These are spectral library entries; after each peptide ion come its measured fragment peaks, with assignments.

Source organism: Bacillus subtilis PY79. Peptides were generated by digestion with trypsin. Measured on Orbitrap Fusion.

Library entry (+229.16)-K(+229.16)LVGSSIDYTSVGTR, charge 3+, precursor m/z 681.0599
136.076 / 58 imm. Y; 158.092 / 42 y1-NH3; 175.119 / 108 y1; 176.160 / 34; 178.234 / 38; 230.171 / 180 intact tag; 248.182 / 51; 259.267 / 893; 316.163 / 41 y3-NH3; 333.189 / 28 y3
428.806 / 78 b4++; 429.305 / 108; 430.301 / 37; 432.258 / 33 y4; 519.290 / 62 y5; 530.352 / 55; 542.382 / 55; 559.434 / 164 a1; 587.430 / 225 b1; 609.887 / 29
620.338 / 71 y6; 641.452 / 48; 672.519 / 251 a2; 700.513 / 261 b2; 771.588 / 153 a3; 783.402 / 389 y7; 799.582 / 195 b3; 898.428 / 205 y8; 915.642 / 114 a5; 934.017 / 28
943.637 / 177 b5; 1000.661 / 30; 1002.673 / 165 a6; 1011.513 / 64 y9; 1012.659 / 108 b6-H2O; 1030.667 / 264 b6; 1098.547 / 73 y10; 1100.649 / 110; 1115.758 / 83 a7; 1143.755 / 74 b7
1185.577 / 47 y11; 1242.598 / 272 y12; 1258.780 / 879 b8; 1341.667 / 90 y13; 1393.850 / 40 a9; 1421.844 / 139 b9; 1454.751 / 112 y14; 1478.870 / 46; 1504.882 / 89 b10-H2O; 1522.891 / 67 b10
1547.888 / 27; 1573.903 / 64; 1591.915 / 88 b11-H2O; 1609.922 / 35 b11; 1724.914 / 74; 1726.908 / 65; 1812.014 / 59; 1839.023 / 56; 1847.068 / 34; 1865.045 / 76
1883.044 / 1000; 1996.149 / 76; 2023.182 / 109; 2041.174 / 974 p
Match probability: 0.99

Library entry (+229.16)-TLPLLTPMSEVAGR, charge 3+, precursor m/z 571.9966
110.072 / 156; 115.087 / 41; 120.081 / 249; 136.076 / 72; 141.103 / 43; 175.119 / 76 y1; 176.160 / 63; 181.084 / 41; 201.106 / 127 internal-PM-CO; 201.124 / 40
229.101 / 56 internal-PM; 230.171 / 455 intact tag; 248.182 / 412; 259.268 / 963; 303.179 / 44 y3; 305.198 / 118; 316.134 / 41 internal-PMS; 331.219 / 143 b1; 343.255 / 63; 376.277 / 393
402.248 / 140 y4; 416.309 / 50 a2; 444.304 / 719 b2; 445.177 / 54 internal-PMSE; 458.283 / 52; 473.258 / 95; 473.293 / 52; 473.330 / 65; 475.346 / 60; 477.325 / 113
493.843 / 41; 531.291 / 84 y5; 541.357 / 134 b3; 544.332 / 52; 587.375 / 67; 618.323 / 520 y6; 619.403 / 40; 624.394 / 97; 626.446 / 224 a4; 629.383 / 53
654.441 / 1000 b4; 679.411 / 46; 695.432 / 57; 739.359 / 246; 739.530 / 87 a5; 749.364 / 343 y7; 767.525 / 332 b5; 792.484 / 44; 824.553 / 44; 826.525 / 44
838.436 / 66; 846.416 / 956 y8; 850.562 / 57 b6-H2O; 858.551 / 50; 868.574 / 95 b6; 903.439 / 64; 919.621 / 61; 947.462 / 109 y9; 1111.568 / 41; 1114.727 / 66
1310.716 / 493; 1423.789 / 454; 1536.883 / 116; 1649.968 / 113
Match probability: 0.99